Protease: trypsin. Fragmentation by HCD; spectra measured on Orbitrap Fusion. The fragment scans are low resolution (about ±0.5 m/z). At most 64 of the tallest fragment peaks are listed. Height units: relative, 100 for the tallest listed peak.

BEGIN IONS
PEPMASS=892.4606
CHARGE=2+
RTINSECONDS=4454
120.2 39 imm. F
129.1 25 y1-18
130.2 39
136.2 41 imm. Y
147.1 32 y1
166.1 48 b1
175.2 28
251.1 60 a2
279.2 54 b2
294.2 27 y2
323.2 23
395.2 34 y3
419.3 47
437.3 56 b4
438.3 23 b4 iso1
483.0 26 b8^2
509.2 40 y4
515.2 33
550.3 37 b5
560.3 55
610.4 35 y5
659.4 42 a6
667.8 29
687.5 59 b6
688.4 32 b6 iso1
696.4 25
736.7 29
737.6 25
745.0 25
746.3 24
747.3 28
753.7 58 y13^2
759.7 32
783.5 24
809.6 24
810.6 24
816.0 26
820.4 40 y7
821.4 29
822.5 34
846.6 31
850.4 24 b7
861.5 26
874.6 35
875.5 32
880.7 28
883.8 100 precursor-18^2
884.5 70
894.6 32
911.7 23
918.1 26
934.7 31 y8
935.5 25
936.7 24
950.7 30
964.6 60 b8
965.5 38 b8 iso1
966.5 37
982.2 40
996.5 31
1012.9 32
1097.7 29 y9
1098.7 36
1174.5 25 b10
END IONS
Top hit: [+27.9949]-HITGLHYNPITNTFK, 0.90
PTMs: formylation on the N-terminus
Mass error: +0.7 ppm
Bonds covered: 12 of 14
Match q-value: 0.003